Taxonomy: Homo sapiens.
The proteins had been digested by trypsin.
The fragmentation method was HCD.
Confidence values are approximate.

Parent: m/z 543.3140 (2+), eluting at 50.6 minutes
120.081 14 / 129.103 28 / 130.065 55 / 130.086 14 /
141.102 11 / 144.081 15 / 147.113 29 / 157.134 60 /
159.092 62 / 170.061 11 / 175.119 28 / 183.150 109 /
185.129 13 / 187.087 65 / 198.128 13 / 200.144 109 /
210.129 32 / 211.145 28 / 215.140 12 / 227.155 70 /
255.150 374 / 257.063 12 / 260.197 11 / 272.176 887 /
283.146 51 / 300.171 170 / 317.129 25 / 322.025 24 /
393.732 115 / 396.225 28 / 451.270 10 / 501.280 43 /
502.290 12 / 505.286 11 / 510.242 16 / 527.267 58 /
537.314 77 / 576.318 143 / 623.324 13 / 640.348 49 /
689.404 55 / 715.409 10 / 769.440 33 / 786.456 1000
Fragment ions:
y1-H2O 129.103
y1-NH3 130.086
y1 147.113
internal IA-CO 157.134
imm. W 159.092
internal IP-CO 183.150
internal IA 185.129
internal IP 211.145
y2 260.197
a2 272.176
b2 300.171
internal ANM 317.129
y7²⁺ 393.732
internal PIAN 396.225
y4 505.286
internal PIANM 527.267
y5 576.318
internal PIANMI 640.348
y6 689.404
y7 786.456
Call: WIPIANMIK
Match confidence: 99%
PTMs: none
Formula: C52H84N12O11S
Error: +2.9 ppm
Intensity explained: 72%
Bonds covered: 6 of 8
Species: Homo sapiens